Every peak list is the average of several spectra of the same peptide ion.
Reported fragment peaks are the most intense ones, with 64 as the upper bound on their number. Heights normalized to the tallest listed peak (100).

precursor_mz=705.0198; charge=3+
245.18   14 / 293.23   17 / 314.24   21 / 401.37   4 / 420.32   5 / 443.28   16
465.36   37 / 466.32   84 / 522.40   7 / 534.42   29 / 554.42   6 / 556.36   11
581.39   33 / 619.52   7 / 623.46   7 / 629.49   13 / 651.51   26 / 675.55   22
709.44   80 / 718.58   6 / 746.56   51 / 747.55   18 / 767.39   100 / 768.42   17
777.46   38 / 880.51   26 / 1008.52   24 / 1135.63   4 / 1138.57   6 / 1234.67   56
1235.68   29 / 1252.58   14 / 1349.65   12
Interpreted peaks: [(245.18, "y2-NH3"), (465.36, "b4"), (466.32, "y4"), (534.42, "b5-H2O"), (581.39, "y5"), (675.55, "y13 2+"), (709.44, "y7"), (746.56, "b7-H2O"), (747.55, "b7-H2O isotope"), (767.39, "b15 2+"), (1008.52, "y10"), (1234.67, "b11"), (1235.68, "b11 isotope"), (1252.58, "y12"), (1349.65, "y13")]
Putative IDs: {"TIHISLVPDEEIGGADGFDK": 0.90}
PTMs: none
Elemental formula: C93H145N23O33
Matched intensity: 72%
Residues whose order the peaks leave open: T1-I4, S5-V7, D9-E10, I12-G13, G14-A15, G17-K20

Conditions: The sample was obtained from Zea mays. MS2 fragmentation method: HCD. Fragment masses are of low resolution, good to about 0.5 m/z.